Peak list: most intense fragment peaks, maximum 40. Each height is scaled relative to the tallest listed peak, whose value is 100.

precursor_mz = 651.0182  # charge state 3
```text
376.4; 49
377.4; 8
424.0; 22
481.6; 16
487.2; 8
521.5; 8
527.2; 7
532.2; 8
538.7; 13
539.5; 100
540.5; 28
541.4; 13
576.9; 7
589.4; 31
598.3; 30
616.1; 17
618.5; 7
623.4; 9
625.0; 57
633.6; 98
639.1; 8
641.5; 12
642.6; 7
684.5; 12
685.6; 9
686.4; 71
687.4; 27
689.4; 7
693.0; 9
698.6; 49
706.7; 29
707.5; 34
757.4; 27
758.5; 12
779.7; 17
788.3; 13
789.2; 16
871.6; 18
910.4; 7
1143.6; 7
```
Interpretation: MYK(+229.16)EEGLNAFYK(+229.16), confident, 99%
Precursor error: +0.1 ppm | Intensity explained: 59% | Source protein: Solute carrier family 25 member 3 (Slc25a3, Q8VEM8) | Neutral mass: 1950.033 Da
Peaks accounted for: 539.5 (y2), 633.6 (b9^2+), 686.4 (y3), 376.4 (y1), 598.3 (b8^2+), 706.7 (b10^2+), 540.5 (y2 isotope), 757.4 (y4), 687.4 (y3 isotope), 871.6 (y5), 779.7 (b11-H2O^2+), 788.3 (b11^2+), 641.5 (y9-H2O^2+), 758.5 (y4 isotope), 377.4 (y1 isotope), 576.9 (y8-H2O^2+)

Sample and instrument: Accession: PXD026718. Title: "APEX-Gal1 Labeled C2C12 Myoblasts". This sample is of Mus musculus origin. Sample conditions: strain: C2C12; material: myoblast cells; treatment: APEX-galectin-1 proximity labeling; extract: streptavidin enrichment of biotinylated proteins. Enzyme: trypsin. The spectra come from Orbitrap Fusion, and fragmentation was by CID. Low-resolution MS/MS; allow 0.5 m/z on fragment masses.